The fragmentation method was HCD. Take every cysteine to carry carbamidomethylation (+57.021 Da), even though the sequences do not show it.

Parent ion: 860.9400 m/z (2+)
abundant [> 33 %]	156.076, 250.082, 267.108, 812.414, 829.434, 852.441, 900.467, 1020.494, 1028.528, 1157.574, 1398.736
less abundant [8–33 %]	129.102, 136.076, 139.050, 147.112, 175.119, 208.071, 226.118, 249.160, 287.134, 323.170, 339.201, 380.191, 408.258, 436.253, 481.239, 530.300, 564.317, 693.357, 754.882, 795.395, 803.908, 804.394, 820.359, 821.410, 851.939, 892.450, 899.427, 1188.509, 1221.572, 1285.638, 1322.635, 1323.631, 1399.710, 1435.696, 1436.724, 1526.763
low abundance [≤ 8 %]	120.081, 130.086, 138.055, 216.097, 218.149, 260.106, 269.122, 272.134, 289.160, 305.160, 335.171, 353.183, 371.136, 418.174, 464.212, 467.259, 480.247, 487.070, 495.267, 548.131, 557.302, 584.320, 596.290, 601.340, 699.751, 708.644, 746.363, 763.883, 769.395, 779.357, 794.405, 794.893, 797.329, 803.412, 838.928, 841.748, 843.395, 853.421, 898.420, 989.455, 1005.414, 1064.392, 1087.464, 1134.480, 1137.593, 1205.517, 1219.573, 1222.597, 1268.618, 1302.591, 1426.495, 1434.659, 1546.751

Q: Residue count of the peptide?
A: Number of residues: 16.

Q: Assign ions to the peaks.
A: 175.119 y1 | 289.160 y2 | 530.300 y5 | 601.340 y6 | 829.434 y8 | 900.467 y9 | 1028.528 y10 | 1157.574 y11 | 1285.638 y12 | 1398.736 y13 | 1526.763 y14 | 763.883 y14++ | 812.414 y15++ | 323.170 b3 | 436.253 b4 | 564.317 b5 | 693.357 b6 | 821.410 b7 | 892.450 b8 | 1546.751 b15 | 272.134 y2-NH3 | 584.320 y6-NH3 | 1268.618 y12-NH3 | 754.882 y14-H2O++ | 803.908 y15-NH3++ | 305.160 b3-H2O | 803.412 b7-H2O | 804.394 b7-NH3 | 1302.591 b13-NH3 | 408.258 a4 | 851.939 parent-H2O++ | 852.441 parent-NH3++ | 226.118 internal PQ | 260.106 internal MAG | 339.201 internal PQL | 467.259 internal PQLQ

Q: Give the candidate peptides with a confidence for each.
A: PPQLQEQAPMAGALNR (99%)

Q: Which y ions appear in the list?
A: y1, y2, y5, y6, y8, y9, y10, y11, y12, y13, y14 and y15.

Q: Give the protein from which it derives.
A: C-type lectin domain family 18 member A (CLEC18A, A5D8T8), residues 30 to 45 (not unique: other genes encoding it, 2).

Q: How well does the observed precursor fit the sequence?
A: A theoretical m/z of 860.9436 puts the error at -4.2 ppm.

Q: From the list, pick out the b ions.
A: b3, b4, b5, b6, b7, b8 and b15.